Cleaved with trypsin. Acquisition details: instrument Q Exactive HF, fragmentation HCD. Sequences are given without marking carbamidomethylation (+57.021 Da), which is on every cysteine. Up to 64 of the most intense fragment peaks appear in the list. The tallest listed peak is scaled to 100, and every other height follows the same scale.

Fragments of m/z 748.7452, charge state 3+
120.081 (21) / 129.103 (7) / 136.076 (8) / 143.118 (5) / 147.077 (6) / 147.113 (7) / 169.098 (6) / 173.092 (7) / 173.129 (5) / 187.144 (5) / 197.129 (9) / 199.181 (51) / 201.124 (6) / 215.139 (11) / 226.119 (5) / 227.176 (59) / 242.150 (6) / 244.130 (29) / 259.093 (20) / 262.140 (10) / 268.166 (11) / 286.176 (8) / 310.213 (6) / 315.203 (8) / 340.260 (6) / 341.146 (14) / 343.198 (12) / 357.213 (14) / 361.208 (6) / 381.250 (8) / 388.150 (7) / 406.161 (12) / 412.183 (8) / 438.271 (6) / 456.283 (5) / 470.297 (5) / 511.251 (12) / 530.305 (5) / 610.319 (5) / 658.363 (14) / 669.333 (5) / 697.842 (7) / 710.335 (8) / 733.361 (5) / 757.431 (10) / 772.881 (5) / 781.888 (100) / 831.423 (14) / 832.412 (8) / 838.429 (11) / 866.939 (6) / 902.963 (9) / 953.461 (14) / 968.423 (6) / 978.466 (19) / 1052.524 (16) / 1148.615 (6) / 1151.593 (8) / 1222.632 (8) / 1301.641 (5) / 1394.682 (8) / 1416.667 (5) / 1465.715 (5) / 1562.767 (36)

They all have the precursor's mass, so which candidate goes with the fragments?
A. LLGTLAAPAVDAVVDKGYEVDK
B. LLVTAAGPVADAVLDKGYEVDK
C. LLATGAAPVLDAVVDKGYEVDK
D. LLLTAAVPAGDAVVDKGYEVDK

Choice D (LLLTAAVPAGDAVVDKGYEVDK). Compare the matched b and y ions: 11 for A, 7 for B, 12 for C and 20 for D.

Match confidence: 99%
Fragment matches:
129.103 y1-H2O
136.076 Imm-Y
147.113 y1
169.098 internal PA
173.092 internal TA
187.144 internal LT-CO
197.129 internal VP
199.181 a2
215.139 internal LT
226.119 internal PAG
227.176 b2
242.150 internal AAV
244.130 y2-H2O
262.140 y2
268.166 internal AVP
286.176 internal LTA
340.260 b3
341.146 internal PAGD
343.198 y3-H2O
357.213 internal LTAA
361.208 y3
412.183 internal PAGDA
511.251 internal PAGDAV
669.333 y12++
697.842 y13++
710.335 y6
733.361 y14++
772.881 y15-H2O++
781.888 y15++
831.423 y16++
838.429 y7
866.939 y17++
953.461 y8
1052.524 y9
1151.593 y10
1222.632 y11
1394.682 y13
1465.715 y14
1562.767 y15